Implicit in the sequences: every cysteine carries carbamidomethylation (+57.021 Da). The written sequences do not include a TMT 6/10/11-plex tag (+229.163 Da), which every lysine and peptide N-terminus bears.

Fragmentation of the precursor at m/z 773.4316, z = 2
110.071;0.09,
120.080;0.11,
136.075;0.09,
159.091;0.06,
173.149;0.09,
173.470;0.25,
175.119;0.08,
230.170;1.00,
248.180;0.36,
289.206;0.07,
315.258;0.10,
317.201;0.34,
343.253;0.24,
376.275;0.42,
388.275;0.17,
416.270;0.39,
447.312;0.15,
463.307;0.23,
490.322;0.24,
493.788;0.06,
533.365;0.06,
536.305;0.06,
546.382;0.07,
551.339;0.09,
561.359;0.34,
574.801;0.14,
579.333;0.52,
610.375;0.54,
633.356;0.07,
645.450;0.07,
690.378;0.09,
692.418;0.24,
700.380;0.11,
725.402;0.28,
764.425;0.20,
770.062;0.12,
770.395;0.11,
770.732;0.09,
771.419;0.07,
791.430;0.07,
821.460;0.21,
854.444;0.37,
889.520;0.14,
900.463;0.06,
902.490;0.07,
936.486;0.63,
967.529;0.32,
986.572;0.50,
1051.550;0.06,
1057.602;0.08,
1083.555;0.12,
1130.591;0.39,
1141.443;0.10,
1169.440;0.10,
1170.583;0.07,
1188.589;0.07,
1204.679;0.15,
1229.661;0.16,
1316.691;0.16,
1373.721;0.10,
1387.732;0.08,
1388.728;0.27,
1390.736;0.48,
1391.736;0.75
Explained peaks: 376.275 = y1+; 463.307 = y2+; 610.375 = y3+; 725.402 = y4+; 854.444 = y5+; 967.529 = y6+; 1130.591 = y7+; 1229.661 = y8+; 317.201 = b1+; 416.270 = b2+; 579.333 = b3+; 692.418 = b4+; 821.460 = b5+; 936.486 = b6+; 1083.555 = b7+; 1170.583 = b8+; 289.206 = a1+; 388.275 = a2+; 551.339 = a3+; 764.425 = prec-H2O++; 120.080 = imm. F; 136.075 = imm. Y; 230.170 = intact tag
Putative IDs: {"SVYIEDFSK": "firm"}
Modifications: only the fixed ones | Formula: C66[13C]8H114N12[15N]2O21 | Error: -0.4 ppm | Source protein: chitinase (CTHT_0010520, G0S0M3) | Observed mass: 1544.849 Da

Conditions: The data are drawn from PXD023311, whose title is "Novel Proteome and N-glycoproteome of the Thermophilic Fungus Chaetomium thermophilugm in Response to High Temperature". Sample: Thermochaetoides thermophila. Conditions of this sample: strain: CGMCC 3.17990; material: mycelium; medium: CCM medium; time: 3 days growth; temperature: 30, 50 and 55 °C mixed in one TMT set; fraction: 1. Proteins were cut into peptides with trypsin. For these measurements the instrument was Q Exactive Plus and fragmentation was done by HCD.